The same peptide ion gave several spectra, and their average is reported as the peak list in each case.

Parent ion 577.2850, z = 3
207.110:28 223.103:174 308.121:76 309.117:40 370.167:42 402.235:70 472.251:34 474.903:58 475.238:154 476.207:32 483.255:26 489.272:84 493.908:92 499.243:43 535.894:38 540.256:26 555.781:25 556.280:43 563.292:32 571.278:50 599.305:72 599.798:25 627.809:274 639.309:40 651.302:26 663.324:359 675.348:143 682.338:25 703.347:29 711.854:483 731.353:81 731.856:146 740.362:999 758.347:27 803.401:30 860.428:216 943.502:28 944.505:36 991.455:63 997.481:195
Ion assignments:
ion	m/z
a2	223.103
b3	308.121
y4	402.235
y5-NH3	472.251
y14+++	474.903
b5	476.207
y5	489.272
y15+++	493.908
y9++	499.243
y10++	555.781
internal PAGSIH	563.292
p-H2O+++	571.278
y11++	599.305
y11++ iso1	599.798
y12++	627.809
y13++	663.324
y6	675.348
y14-NH3++	703.347
y14++	711.854
y15-H2O++	731.353
y15-NH3++	731.856
y15++	740.362
y7	803.401
y8	860.428
y9	997.481
Candidate peptides: {"SYGPAGSIHGQWSAVGR": "confident"}
Modified residues: none; Chemical formula: C76H112N24O23; Theoretical neutral mass: 1728.8332 Da; Matched intensity: 86%

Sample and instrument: Organism(s): Zea mays. Frag. method: CID.